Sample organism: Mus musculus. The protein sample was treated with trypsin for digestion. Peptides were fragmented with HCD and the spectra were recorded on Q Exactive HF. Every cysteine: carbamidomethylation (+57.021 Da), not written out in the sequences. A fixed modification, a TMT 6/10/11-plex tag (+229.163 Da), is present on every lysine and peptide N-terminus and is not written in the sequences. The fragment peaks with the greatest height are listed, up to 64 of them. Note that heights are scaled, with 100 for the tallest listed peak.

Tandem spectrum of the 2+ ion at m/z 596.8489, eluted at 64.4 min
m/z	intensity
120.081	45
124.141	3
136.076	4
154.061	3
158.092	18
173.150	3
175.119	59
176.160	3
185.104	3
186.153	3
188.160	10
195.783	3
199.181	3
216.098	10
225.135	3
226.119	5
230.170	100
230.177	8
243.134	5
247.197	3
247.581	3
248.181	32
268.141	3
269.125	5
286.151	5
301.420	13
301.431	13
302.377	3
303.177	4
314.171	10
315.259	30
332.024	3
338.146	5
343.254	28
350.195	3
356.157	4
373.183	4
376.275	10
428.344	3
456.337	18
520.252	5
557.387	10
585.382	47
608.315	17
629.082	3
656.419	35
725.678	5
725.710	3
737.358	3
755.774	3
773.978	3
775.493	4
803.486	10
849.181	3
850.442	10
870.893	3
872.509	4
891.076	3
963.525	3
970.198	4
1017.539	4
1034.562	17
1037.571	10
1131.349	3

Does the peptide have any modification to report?
No, none to report.

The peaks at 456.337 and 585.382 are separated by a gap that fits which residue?
Spacing 129.045 -> glutamate (E), residue mass 129.043.

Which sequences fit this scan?
LIEAFSQR
ID confidence: very strong

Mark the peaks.
immonium F at 120.081, y1-NH3 at 158.092, y1 at 175.119, int SQ at 216.098, cleaved tag at 230.170, int IE at 243.134, y2-NH3 at 286.151, y2 at 303.177, int IEA at 314.171, a1 at 315.259, b1 at 343.254, y3-NH3 at 373.183, a2 at 428.344, b2 at 456.337, y4-NH3 at 520.252, a3 at 557.387, b3 at 585.382, y5 at 608.315, b4 at 656.419, y6 at 737.358, a5 at 775.493, b5 at 803.486, y7 at 850.442, b6-H2O at 872.509

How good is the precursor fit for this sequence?
From the calculated m/z, 596.8480, an error of +1.5 ppm follows.